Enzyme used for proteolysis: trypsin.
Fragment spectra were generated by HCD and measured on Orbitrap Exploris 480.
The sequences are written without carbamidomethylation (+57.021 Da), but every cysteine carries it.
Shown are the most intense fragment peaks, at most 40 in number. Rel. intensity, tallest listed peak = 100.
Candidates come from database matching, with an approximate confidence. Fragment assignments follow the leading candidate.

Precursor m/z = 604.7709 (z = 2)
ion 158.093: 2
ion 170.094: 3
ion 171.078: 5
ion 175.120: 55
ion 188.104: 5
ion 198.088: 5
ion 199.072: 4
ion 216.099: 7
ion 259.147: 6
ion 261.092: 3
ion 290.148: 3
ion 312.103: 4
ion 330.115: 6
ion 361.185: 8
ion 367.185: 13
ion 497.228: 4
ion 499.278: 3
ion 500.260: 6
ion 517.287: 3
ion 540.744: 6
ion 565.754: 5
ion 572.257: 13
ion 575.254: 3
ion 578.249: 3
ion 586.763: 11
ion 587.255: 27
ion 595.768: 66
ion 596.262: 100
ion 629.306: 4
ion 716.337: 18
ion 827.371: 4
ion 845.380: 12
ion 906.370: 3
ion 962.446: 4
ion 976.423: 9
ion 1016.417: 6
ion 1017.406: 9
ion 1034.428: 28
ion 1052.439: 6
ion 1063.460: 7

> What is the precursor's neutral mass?
Result 1207.527 Da; calc: (m/z − 1.00728) × 2.

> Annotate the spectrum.
y1 +R = 175.120, y2 +D = 290.148, y3 +A = 361.185, y4 +R = 517.287, y6++ +SE = 367.185, y8++ +ME = 497.228, y9++ +S = 540.744, b2 +QS = 216.099, b9 = 1034.428, y1-NH3 = 158.093, y4-H2O = 499.278, y4-NH3 = 500.260, y5-NH3 = 629.306, y6-NH3 = 716.337, y7-NH3 = 845.380, y8-NH3 = 976.423, y9-NH3 = 1063.460, b2-H2O = 198.088, b2-NH3 = 199.072, b3-NH3 = 330.115, b9-H2O = 1016.417, b9-NH3 = 1017.406, a2 = 188.104, p-H2O++ = 595.768, p-NH3++ = 596.262, int(ME) = 261.092

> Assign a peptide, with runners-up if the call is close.
QSMESERADR
Estimated confidence: 0.99
Competing matches: nothing close

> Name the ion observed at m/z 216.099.
Peak at m/z 216.099, assigned b2: the first 2 residues (QS), charge 1+.

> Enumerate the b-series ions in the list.
b2 and b9.